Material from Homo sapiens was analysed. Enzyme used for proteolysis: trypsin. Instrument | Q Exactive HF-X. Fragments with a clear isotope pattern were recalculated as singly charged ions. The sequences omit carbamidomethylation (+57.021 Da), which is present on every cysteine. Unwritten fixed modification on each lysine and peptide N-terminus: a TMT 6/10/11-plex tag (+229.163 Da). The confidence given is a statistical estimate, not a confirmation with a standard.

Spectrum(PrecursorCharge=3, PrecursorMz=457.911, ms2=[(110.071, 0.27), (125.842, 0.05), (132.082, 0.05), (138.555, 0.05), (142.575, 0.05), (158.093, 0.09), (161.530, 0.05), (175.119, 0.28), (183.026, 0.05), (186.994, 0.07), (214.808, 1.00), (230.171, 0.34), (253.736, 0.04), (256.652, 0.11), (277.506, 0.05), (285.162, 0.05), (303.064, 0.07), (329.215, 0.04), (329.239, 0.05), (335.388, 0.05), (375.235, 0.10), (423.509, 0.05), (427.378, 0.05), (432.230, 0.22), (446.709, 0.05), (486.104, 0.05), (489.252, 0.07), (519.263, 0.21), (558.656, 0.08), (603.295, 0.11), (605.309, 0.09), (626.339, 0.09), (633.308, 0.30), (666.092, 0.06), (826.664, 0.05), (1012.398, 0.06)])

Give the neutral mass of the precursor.
1370.711 Da, obtained as 3 × (m/z − 1.00728).

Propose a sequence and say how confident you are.
SDSNLGGHSIR
Confidence in the match: high, 99%

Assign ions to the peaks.
175.12 = y1; 375.24 = y3; 256.65 = y4^2; 285.16 = y5^2; 626.34 = y6; 432.23 = b2; 519.26 = b3; 633.31 = b4; 158.09 = y1-17; 605.31 = a4; 110.07 = imm H; 230.17 = cleaved tag

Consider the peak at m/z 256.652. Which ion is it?
The peak at m/z 256.652 is y4^2: the last 4 residues (HSIR), charge 2+.

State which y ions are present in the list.
y1, y3, y4, y5 and y6.

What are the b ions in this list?
b2, b3 and b4.